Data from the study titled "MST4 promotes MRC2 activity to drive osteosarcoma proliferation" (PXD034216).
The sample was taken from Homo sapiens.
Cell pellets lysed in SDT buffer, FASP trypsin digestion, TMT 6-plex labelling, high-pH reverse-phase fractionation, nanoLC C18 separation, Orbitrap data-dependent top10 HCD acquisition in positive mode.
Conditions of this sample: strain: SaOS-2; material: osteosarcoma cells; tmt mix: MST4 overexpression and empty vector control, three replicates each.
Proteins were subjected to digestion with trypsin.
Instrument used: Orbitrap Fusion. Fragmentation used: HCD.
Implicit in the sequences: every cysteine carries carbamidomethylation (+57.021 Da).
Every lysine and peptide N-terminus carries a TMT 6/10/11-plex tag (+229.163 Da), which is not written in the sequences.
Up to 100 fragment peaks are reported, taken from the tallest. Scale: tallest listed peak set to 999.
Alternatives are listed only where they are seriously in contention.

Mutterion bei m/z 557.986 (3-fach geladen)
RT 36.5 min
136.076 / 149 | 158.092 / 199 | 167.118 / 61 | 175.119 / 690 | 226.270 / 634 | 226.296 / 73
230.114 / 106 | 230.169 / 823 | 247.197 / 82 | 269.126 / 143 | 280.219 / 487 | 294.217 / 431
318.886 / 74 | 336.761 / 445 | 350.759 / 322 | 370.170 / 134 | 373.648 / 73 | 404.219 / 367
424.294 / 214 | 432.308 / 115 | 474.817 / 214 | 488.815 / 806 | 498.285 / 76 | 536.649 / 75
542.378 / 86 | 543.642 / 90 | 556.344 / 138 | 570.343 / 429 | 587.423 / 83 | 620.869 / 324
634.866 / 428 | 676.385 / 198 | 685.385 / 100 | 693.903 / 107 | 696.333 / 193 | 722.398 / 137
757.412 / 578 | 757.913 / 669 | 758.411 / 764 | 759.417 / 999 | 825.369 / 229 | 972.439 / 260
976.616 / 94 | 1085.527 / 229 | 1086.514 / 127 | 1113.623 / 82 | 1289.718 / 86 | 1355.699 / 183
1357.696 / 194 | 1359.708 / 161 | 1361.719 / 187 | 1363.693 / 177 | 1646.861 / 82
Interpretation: KIFEYETQR (confident)
Modifications: only the fixed ones
Formula: C71[13C]8H124N16[15N]2O21
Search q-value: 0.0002
Species: Homo sapiens
Fragment matches:
175.119  y1
404.219  y3
696.333  y5
825.369  y6
972.439  y7
1085.527  y8
587.423  b1
294.217  b1++
350.759  b2++
424.294  b3++
976.616  b4
488.815  b4++
570.343  b5++
634.866  b6++
685.385  b7++
158.092  y1-NH3
676.385  b7-H2O++
136.076  immonium Y
230.169  cleaved tag